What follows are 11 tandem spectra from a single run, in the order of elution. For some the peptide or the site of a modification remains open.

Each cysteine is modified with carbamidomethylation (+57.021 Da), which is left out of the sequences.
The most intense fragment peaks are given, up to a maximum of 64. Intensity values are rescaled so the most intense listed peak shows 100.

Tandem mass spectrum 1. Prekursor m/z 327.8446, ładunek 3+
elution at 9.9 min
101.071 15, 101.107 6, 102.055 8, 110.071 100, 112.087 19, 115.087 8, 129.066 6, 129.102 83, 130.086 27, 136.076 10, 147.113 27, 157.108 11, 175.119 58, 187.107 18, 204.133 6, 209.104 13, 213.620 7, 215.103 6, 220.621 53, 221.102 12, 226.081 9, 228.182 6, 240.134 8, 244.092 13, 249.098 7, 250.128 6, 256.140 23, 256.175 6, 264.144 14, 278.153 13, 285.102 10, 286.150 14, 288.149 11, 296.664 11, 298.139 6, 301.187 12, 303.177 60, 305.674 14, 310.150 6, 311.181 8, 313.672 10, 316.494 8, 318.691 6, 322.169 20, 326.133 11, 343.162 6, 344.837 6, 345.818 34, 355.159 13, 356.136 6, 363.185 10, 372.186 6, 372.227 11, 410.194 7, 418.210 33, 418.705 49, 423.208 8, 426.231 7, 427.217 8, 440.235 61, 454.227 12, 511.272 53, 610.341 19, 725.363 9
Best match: KQDVAHQR
Confidence: 0.99
Peak annotations:
175.119  y1
303.177  y2
440.235  y3
220.621  y3++
511.272  y4
256.140  y4++
610.341  y5
305.674  y5++
725.363  y6
363.185  y6++
427.217  y7++
372.186  b3
157.108  y1-H2O
286.150  y2-NH3
423.208  y3-NH3
418.210  y7-H2O++
418.705  y7-NH3++
240.134  b2-NH3
355.159  b3-NH3
454.227  b4-NH3
101.107  a1
322.169  precursor-NH3+++
187.107  int DV-CO
209.104  int AH
215.103  int DV
244.092  int QD
343.162  int QDV
101.071  imm(Q)
110.071  imm(H)
112.087  imm(R-NH3)

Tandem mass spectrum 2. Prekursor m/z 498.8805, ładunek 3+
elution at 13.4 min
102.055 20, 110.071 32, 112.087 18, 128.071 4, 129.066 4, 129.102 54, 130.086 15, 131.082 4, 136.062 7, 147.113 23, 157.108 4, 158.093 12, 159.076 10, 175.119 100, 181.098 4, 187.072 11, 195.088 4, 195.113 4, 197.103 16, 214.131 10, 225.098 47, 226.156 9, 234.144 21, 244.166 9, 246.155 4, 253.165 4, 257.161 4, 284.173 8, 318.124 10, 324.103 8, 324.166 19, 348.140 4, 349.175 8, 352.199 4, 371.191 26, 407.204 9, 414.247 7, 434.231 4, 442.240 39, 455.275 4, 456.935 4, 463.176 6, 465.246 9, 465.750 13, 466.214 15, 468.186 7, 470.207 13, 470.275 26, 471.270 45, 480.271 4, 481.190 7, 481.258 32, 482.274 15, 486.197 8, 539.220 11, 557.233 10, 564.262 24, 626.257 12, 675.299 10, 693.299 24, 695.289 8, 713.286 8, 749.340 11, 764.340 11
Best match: SHSSSASSAESQDSK
Confidence: 0.99
Peak annotations:
147.113  y1
234.144  y2
349.175  y3
564.262  y5
693.299  y6
764.340  y7
225.098  b2
486.197  b5
557.233  b6
129.102  y1-H2O
130.086  y1-NH3
675.299  y6-H2O
695.289  y14-H2O++
468.186  b5-H2O
539.220  b6-H2O
626.257  b7-H2O
713.286  b8-H2O
197.103  a2
102.055  imm(E)
110.071  imm(H)

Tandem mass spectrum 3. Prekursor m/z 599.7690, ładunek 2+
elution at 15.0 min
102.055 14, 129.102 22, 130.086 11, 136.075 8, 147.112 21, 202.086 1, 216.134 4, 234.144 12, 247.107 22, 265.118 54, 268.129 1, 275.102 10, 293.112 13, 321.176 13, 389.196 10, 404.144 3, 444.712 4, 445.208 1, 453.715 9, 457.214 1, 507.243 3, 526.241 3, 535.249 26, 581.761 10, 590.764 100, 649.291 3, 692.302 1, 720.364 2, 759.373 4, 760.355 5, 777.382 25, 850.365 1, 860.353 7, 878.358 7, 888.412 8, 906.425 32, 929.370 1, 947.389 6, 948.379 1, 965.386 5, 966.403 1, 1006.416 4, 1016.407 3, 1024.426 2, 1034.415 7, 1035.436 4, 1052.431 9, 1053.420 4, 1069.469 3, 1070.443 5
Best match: EYEGGRGESSK
Confidence: 0.99
Peak annotations:
147.112  y1
234.144  y2
321.176  y3
507.243  y5
720.364  y7
777.382  y8
389.196  y8++
906.425  y9
453.715  y9++
535.249  y10++
293.112  b2
692.302  b6
878.358  b8
965.386  b9
1052.431  b10
129.102  y1-H2O
130.086  y1-NH3
216.134  y2-H2O
759.373  y8-H2O
760.355  y8-NH3
888.412  y9-H2O
444.712  y9-H2O++
445.208  y9-NH3++
526.241  y10-H2O++
275.102  b2-H2O
404.144  b3-H2O
860.353  b8-H2O
947.389  b9-H2O
948.379  b9-NH3
1034.415  b10-H2O
102.055  a1
265.118  a2
850.365  a8
1024.426  a10
590.764  precursor-H2O++
136.075  imm(Y)

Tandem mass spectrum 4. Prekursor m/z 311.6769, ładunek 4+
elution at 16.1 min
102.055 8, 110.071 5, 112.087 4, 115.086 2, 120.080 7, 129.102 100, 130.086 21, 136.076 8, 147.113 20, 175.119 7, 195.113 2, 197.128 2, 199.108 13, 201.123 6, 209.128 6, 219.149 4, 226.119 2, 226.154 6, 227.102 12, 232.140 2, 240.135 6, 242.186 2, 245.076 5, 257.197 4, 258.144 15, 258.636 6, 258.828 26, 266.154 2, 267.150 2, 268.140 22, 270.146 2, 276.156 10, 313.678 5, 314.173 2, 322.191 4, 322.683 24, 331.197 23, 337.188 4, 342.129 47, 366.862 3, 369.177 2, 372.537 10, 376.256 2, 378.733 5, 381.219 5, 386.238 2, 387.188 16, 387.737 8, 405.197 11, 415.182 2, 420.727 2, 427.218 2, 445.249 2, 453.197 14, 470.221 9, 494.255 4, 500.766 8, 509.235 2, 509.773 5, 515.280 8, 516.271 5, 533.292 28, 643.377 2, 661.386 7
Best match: KPEDIKKEEK
Confidence: 0.99
Peak annotations:
147.113  y1
276.156  y2
405.197  y3
533.292  y4
267.150  y4++
661.386  y5
331.197  y5++
387.737  y6++
258.828  y6+++
445.249  y7++
509.773  y8++
372.537  y9+++
226.154  b2
470.221  b4
129.102  y1-H2O
130.086  y1-NH3
258.144  y2-H2O
387.188  y3-H2O
515.280  y4-H2O
258.636  y4-NH3++
643.377  y5-H2O
322.191  y5-H2O++
322.683  y5-NH3++
378.733  y6-H2O++
500.766  y8-H2O++
209.128  b2-NH3
337.188  b3-H2O
453.197  b4-NH3
227.102  b4-NH3++
242.186  int IK
245.076  int ED
257.197  int KK
342.129  int PED
386.238  int KKE
102.055  imm(E)

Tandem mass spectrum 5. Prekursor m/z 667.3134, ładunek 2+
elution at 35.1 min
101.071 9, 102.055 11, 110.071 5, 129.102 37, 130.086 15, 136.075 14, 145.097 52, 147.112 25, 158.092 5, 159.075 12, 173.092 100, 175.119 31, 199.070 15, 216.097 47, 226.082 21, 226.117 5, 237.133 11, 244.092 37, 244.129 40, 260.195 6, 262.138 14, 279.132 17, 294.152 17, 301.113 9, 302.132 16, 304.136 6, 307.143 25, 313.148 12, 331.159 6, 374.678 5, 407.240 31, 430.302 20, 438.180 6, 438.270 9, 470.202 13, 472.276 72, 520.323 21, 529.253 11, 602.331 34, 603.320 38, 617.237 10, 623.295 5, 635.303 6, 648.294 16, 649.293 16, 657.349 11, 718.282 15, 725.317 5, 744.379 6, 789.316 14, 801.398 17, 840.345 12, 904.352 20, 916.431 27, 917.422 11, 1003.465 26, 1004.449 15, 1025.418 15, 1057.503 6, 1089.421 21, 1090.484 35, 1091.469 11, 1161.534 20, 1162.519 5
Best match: TAASSN[+0.9840]GSGQPLDK
Confidence: 0.99
Peak annotations:
147.112  y1
262.138  y2
472.276  y4
657.349  y6
744.379  y7
801.398  y8
916.431  y9
1003.465  y10
1090.484  y11
1161.534  y12
173.092  b2
244.129  b3
331.159  b4
129.102  y1-H2O
130.086  y1-NH3
226.117  b3-H2O
313.148  b4-H2O
145.097  a2
101.071  imm(Q)

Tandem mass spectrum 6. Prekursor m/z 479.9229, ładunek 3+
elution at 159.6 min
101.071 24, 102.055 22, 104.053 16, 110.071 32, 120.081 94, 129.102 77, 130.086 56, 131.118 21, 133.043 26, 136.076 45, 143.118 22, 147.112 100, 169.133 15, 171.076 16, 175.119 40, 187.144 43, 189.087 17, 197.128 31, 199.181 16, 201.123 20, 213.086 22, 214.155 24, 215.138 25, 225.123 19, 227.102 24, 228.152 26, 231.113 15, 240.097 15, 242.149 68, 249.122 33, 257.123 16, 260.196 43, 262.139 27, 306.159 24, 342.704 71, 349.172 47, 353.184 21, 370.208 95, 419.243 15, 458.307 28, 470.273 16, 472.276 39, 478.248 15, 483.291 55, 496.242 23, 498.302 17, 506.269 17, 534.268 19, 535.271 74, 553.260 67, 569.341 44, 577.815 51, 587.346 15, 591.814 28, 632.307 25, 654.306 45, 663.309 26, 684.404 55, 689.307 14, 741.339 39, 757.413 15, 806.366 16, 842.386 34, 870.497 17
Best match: IQQILTSTGFSDK
Confidence: 0.99
Peak annotations:
147.112  y1
262.139  y2
349.172  y3
496.242  y4
553.260  y5
654.306  y6
741.339  y7
842.386  y8
242.149  b2
370.208  b3
483.291  b4
129.102  y1-H2O
130.086  y1-NH3
225.123  b2-NH3
353.184  b3-NH3
214.155  a2
101.071  imm(Q)
120.081  imm(F)

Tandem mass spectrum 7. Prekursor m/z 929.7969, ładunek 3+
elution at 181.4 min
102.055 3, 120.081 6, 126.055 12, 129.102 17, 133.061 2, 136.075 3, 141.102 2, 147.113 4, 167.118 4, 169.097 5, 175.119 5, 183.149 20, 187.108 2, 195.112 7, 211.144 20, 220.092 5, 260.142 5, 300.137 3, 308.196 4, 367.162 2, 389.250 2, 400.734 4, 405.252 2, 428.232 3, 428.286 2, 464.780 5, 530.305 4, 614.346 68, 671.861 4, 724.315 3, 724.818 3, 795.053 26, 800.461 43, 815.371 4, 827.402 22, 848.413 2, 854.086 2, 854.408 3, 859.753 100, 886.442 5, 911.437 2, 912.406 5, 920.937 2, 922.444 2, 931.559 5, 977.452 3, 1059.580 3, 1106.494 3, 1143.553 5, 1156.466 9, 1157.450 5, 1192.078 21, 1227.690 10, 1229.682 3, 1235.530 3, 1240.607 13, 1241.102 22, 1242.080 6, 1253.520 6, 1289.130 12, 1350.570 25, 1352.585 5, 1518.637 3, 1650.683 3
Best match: PLPPPPTQTEEEEDPAMKPQSVLTR
Confidence: 0.90
Peak annotations:
175.119  y1
389.250  y3
800.461  y7
400.734  y7++
464.780  y8++
530.305  y9++
1227.690  y11
614.346  y11++
671.861  y12++
1143.553  y20++
1192.078  y21++
1240.607  y22++
827.402  y22+++
1289.130  y23++
859.753  y23+++
211.144  b2
308.196  b3
405.252  b4
920.937  y16-H2O++
183.149  a2
141.102  int PA-CO
167.118  int PP-CO
169.097  int PA
187.108  int SV
195.112  int PP
260.142  int MK
300.137  int PAM
428.232  int PAMK
102.055  imm(E)
1241.102  y22++ M+1

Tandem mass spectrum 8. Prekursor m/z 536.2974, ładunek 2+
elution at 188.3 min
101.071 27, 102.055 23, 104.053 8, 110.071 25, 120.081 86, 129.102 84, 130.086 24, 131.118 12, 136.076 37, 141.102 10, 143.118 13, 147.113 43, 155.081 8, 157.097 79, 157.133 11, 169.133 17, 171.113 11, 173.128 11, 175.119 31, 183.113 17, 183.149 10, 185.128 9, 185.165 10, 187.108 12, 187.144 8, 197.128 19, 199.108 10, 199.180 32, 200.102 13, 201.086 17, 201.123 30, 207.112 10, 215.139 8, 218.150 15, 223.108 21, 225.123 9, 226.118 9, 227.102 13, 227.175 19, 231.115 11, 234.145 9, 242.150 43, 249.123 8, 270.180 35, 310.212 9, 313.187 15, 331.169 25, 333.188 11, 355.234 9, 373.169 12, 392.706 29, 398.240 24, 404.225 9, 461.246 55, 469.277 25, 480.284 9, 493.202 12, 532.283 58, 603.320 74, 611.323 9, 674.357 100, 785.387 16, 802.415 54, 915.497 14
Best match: [+43.0058]-LLQAAAGASAR
Confidence: 0.99
Peak annotations:
175.119  y1
333.188  y3
404.225  y4
461.246  y5
532.283  y6
603.320  y7
674.357  y8
802.415  y9
915.497  y10
157.097  b1
270.180  b2
398.240  b3
469.277  b4
785.387  y9-NH3
392.706  y9-H2O++
129.102  a1
200.102  int QA
242.150  int LQ
313.187  int LQA
101.071  imm(Q)

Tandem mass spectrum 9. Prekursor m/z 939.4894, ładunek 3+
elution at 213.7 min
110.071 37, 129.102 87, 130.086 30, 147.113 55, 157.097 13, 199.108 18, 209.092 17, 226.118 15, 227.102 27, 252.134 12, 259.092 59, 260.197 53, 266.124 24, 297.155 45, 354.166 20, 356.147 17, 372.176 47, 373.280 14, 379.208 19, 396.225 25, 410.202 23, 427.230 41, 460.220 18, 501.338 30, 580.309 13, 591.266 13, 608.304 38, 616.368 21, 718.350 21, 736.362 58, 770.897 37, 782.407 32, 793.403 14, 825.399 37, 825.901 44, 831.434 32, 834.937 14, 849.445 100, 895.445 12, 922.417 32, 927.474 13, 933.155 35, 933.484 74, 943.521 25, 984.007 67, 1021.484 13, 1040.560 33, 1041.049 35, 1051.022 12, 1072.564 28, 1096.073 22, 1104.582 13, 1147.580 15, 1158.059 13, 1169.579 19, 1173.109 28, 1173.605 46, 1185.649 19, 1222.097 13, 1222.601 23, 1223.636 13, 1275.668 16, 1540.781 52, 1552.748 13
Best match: EEIVHQLPSNKPEELENNVDQILK with an M+1 precursor
Confidence: 0.90
Peak annotations:
147.113  y1
260.197  y2
373.280  y3
501.338  y4
616.368  y5
943.521  y8
1072.564  y9
1185.649  y10
1540.781  y13
770.897  y13++
834.937  y14++
984.007  y17++
1104.582  y19++
1173.109  y20++
259.092  b2
372.176  b3
608.304  b5
736.362  b6
849.445  b7
1147.580  b10
1275.668  b11
1051.022  b18++
1158.059  b20++
1222.097  b21++
129.102  y1-H2O
130.086  y1-NH3
1096.073  y19-NH3++
354.166  b3-H2O
718.350  b6-H2O
831.434  b7-H2O
580.309  a5
933.155  precursor-H2O+++
933.484  precursor-NH3+++
199.108  int PE-CO
209.092  int PE-H2O
227.102  int PE
266.124  int HQ
356.147  int PEE
379.208  int HQL
427.230  int PSNK
110.071  imm(H)
1173.605  y20++ M+1
1222.601  b21++ M+1

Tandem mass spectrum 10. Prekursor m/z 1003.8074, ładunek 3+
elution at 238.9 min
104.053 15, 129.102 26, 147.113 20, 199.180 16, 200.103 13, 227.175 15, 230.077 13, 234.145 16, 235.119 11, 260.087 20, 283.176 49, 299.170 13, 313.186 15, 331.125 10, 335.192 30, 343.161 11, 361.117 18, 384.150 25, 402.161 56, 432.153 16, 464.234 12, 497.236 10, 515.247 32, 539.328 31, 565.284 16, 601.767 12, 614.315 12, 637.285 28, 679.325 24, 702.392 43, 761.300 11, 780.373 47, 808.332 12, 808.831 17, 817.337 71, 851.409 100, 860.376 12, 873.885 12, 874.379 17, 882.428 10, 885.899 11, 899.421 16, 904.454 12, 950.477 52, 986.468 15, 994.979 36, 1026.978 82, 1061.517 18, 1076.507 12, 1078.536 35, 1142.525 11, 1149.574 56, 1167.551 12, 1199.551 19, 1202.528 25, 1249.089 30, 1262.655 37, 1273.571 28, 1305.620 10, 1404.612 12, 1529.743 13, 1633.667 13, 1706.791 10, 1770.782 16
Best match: ILGRNDDDSSEAMNDILAQVATNTETSK with an M+1 precursor
Confidence: 0.90
Peak annotations:
147.113  y1
234.145  y2
335.192  y3
464.234  y4
565.284  y5
679.325  y6
780.373  y7
851.409  y8
950.477  y9
1078.536  y10
1149.574  y11
1262.655  y12
227.175  b2
899.421  b8
1202.528  b11
601.767  b11++
1273.571  b12
637.285  b12++
1404.612  b13
1633.667  b15
817.337  b15++
873.885  b16++
129.102  y1-H2O
1061.517  y10-NH3
808.332  b15-H2O++
808.831  b15-NH3++
199.180  a2
200.103  int AQ
230.077  int ND
299.170  int AQV
313.186  int LAQ
343.161  int NDI
361.117  int MND
432.153  int AMND
104.053  imm(M)

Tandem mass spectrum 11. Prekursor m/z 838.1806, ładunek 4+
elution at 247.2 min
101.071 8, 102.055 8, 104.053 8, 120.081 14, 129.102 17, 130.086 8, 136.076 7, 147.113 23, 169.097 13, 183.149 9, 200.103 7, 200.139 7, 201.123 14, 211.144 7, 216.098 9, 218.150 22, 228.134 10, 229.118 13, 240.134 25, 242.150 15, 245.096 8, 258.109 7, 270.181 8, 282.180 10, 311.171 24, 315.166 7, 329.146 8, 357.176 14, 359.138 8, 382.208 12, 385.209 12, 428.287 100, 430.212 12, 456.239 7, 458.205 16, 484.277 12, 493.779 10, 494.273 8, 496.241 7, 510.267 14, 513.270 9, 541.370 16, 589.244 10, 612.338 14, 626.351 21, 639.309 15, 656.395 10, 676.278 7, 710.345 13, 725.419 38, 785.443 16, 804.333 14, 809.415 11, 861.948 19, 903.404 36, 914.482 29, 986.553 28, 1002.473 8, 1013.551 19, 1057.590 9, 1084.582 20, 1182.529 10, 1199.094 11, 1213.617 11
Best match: IQDVGLVPMGGVM[+15.9949]SGAVPAAAAQEAVEEDIPIAK
Confidence: 0.70
Could also be: IQDVGLVPM[+15.9949]GGVMSGAVPAAAAQEAVEEDIPIAK [0.30]
These differ only in where the modification sits.
Peak annotations, assuming the first:
147.113  y1
218.150  y2
428.287  y4
541.370  y5
656.395  y6
785.443  y7
914.482  y8
1013.551  y9
1084.582  y10
861.948  y17++
1199.094  y25++
242.150  b2
357.176  b3
513.270  b5
626.351  b6
725.419  b7
129.102  y1-H2O
130.086  y1-NH3
200.139  y2-H2O
201.123  y2-NH3
496.241  b5-NH3
169.097  int PA
183.149  int IP-CO
200.103  int AQ
211.144  int IP
216.098  int SGA
228.134  int GAV
229.118  int VE
240.134  int PAA
258.109  int QE
270.181  int VGL
282.180  int PIA
311.171  int PAAA
315.166  int SGAV
329.146  int AQE
382.208  int PAAAA
385.209  int DVGL
510.267  int PAAAAQ
589.244  int PMGGVM[+15.9949]
101.071  imm(Q)
102.055  imm(E)
104.053  imm(M)

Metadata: Species sampled: Homo sapiens. Conditions of this sample: material: cell line; strain: TYKNUCP. Enzyme: trypsin. For these spectra the fragmentation method was HCD.